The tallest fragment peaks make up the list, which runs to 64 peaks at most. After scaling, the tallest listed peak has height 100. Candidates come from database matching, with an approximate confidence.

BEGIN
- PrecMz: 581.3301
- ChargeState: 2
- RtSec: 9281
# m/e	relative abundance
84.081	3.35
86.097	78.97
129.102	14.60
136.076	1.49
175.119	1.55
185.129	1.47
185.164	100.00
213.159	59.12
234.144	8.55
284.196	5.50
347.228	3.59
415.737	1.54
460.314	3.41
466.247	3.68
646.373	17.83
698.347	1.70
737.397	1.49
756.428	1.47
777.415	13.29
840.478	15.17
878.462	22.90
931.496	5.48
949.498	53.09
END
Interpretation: VLATMGELLSK
Probability: 0.99
Molecular formula: C51H92N12O16S
Mass error: -1.6 ppm
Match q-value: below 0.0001
From protein: Agglutination protein (tolC, Q88EE6)
Residues: 417-427
Species: Pseudomonas putida
Observed mass: 1160.646 Da
Order taken from the database: V1-L2, G6-E7, S10-K11
Explained peaks:
ion	m/z
immonium K-NH3	84.081
immonium L/I	86.097
y1-H2O	129.102
internal-LA	185.129
a2	185.164
b2	213.159
y2	234.144
b3	284.196
y3	347.228
y4	460.314
y9-H2O 2+	466.247
y6	646.373
y7	777.415
y8	878.462
y9-H2O	931.496
y9	949.498

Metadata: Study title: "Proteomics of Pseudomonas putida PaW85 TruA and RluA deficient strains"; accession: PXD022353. Species sampled: Pseudomonas putida KT2440. Conditions of this sample: strain: PaW85 (KT2440 isogenic); material: whole cells; genotype: wild type; medium: M9 glucose + casamino acids; time: mid-log phase. Protein cleavage by trypsin. Spectra from LTQ Orbitrap XL.